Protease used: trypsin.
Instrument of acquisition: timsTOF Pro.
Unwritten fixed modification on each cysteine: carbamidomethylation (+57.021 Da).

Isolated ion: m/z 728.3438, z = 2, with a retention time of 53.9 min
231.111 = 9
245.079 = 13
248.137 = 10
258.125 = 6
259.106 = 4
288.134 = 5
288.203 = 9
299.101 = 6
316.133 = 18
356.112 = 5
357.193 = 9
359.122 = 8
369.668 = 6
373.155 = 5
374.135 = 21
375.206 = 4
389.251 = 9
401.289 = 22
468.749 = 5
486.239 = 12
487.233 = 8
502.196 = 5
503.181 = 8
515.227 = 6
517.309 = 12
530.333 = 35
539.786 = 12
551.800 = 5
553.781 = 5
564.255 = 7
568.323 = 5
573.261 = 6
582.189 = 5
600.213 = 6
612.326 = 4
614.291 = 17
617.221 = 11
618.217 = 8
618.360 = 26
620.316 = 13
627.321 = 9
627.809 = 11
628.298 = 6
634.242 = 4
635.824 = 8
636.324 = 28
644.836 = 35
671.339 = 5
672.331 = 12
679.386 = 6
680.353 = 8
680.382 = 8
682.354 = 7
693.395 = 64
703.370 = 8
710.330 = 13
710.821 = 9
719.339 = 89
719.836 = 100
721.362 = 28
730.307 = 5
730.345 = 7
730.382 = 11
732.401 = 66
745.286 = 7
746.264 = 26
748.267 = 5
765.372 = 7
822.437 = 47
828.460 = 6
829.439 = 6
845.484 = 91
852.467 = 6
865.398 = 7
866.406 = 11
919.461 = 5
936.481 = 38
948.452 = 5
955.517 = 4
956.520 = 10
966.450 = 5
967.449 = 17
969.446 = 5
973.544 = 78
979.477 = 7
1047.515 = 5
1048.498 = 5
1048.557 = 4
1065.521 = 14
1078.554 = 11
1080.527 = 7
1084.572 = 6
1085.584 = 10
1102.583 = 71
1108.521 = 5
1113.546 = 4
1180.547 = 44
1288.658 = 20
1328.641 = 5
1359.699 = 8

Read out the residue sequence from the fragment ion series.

The neutral mass is 1454.673 Da for the 2+ precursor at m/z 728.3438.

The y series goes from the C-terminus, and its starting value is water plus a proton (19.018):
y2 288.203: +269.185 = possibly L/I + R
y3 401.289: +113.086 = L/I
y4 530.333: +129.044 = E
y5 693.395: +163.062 = Y
y6 822.437: +129.042 = E
y7 936.481: +114.044 = N
y8 1065.521: +129.040 = E
y9 1180.547: +115.026 = D
Difference between MH+ and the last y ion: 275.13 = possibly F + Q, or K + M(+15.99)

Partial sequence: <gap 275.13>DENEYEL<gap 269.185>. Any L could be I.

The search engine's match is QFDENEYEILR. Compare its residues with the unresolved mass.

275.13 = QF (calculated 275.127)
269.185 = LR (calculated 269.185)
Peptide mass: 1454.668 Da (calculated).

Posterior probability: 99%
Peak annotations: 248.137 a2 | 258.125 b2-H2O | 259.106 b2-NH3 | 288.203 y2 | 359.122 internal DEN | 373.155 b3-H2O | 374.135 b3-NH3 | 401.289 y3 | 468.749 y7²⁺ | 502.196 b4-H2O | 503.181 b4-NH3 | 530.333 y4 | 617.221 b5-NH3 | 634.242 b5 | 693.395 y5 | 719.339 precursor-H2O²⁺ | 719.836 precursor-NH3²⁺ | 745.286 b6-H2O | 746.264 b6-NH3 | 822.437 y6 | 919.461 y7-NH3 | 936.481 y7 | 1047.515 y8-H2O | 1048.498 y8-NH3 | 1065.521 y8 | 1180.547 y9